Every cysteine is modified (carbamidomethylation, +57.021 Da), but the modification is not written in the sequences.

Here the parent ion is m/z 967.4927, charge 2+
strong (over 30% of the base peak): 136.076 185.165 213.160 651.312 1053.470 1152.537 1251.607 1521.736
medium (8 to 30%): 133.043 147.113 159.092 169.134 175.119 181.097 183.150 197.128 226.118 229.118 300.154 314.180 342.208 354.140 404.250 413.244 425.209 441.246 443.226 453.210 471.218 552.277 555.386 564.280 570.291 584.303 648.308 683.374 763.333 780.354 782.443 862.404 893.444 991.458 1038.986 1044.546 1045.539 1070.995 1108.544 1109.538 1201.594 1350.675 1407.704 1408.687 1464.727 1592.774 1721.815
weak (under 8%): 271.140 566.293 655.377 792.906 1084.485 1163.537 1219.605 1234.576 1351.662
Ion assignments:
| m/z | ion |
|---|---|
| 133.043 | C(cam) immonium |
| 147.113 | y1+ |
| 185.165 | a2+ |
| 213.160 | b2+ |
| 229.118 | internal VE |
| 271.140 | internal GGGV |
| 300.154 | internal VEA |
| 404.250 | y4+ |
| 564.280 | y5+ |
| 566.293 | b7-H2O+ |
| 584.303 | b7+ |
| 651.312 | y6+ |
| 655.377 | a8+ |
| 683.374 | b8+ |
| 763.333 | y7-NH3+ |
| 780.354 | y7+ |
| 782.443 | b9+ |
| 893.444 | y8+ |
| 1053.470 | y9+ |
| 1152.537 | y10+ |
| 1234.576 | y11-NH3+ |
| 1251.607 | y11+ |
| 1350.675 | y12+ |
| 1407.704 | y13+ |
| 1464.727 | y14+ |
| 1521.736 | y15+ |
| 1592.774 | y16+ |
| 1721.815 | y17+ |
Candidate: LVEAGGGVVVCLESCSGIK
Confidence in the match: firm
Monoisotopic mass: 1932.9649 Da
Precursor error: +3.1 ppm
Cleavages seen: 15 of 18
Order not shown by the fragments: L1-V2, S16-I18

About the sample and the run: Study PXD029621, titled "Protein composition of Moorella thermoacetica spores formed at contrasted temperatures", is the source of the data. The biological source of the sample is Moorella thermoacetica ATCC 39073. Experimental condition: strain: ATCC 39073; material: spores; treatment: sporulation at 55 °C; medium: meat liver agar; extract: total spore protein extract. The protein sample was treated with trypsin for digestion. Fragmentation was carried out by HCD, with Exactive Plus as the instrument.